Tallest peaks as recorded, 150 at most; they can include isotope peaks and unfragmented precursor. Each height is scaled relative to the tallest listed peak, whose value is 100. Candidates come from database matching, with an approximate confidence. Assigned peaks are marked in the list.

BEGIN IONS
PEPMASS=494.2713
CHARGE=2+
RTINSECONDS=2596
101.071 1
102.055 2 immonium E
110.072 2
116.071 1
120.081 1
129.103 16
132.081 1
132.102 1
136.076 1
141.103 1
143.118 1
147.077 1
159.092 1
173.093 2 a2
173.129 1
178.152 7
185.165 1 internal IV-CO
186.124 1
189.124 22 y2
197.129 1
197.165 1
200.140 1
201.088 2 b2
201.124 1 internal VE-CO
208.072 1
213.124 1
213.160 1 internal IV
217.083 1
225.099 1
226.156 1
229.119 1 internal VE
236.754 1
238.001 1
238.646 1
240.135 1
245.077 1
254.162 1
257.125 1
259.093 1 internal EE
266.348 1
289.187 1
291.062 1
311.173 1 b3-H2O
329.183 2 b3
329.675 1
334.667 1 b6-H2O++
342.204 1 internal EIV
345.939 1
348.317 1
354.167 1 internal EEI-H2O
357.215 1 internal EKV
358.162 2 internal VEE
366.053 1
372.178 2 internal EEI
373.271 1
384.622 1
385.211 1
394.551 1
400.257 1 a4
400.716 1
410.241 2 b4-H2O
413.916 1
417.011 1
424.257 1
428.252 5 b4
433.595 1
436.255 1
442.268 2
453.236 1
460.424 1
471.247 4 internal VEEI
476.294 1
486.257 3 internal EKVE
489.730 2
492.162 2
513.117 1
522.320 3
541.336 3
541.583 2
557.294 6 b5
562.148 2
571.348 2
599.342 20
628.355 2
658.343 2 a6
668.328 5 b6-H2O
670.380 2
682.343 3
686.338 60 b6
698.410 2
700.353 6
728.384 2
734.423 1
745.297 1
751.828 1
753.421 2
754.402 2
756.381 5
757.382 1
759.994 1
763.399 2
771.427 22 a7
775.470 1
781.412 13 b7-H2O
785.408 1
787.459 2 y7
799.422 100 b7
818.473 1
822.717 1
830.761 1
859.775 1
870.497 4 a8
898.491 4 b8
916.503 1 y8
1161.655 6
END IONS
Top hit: AEKVEEIVA - 99%
Modified residues: none | Chemical formula: C43H74N10O16 | Monoisotopic mass: 986.5284 Da | Share of listed intensity explained: 66% | Bonds covered: 8 of 8 | Protein: Ubiquitin conjugation factor E4 B (UBE4B, O95155) | Taxon: Homo sapiens

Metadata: The sample was taken from Homo sapiens. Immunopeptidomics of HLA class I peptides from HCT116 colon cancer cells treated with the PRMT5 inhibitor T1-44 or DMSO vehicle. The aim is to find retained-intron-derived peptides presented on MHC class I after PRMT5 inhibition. Sample details: strain: HCT116; material: colon cancer cells. Enzyme field: none; sample not digested. MS instrument: Orbitrap Fusion Lumos.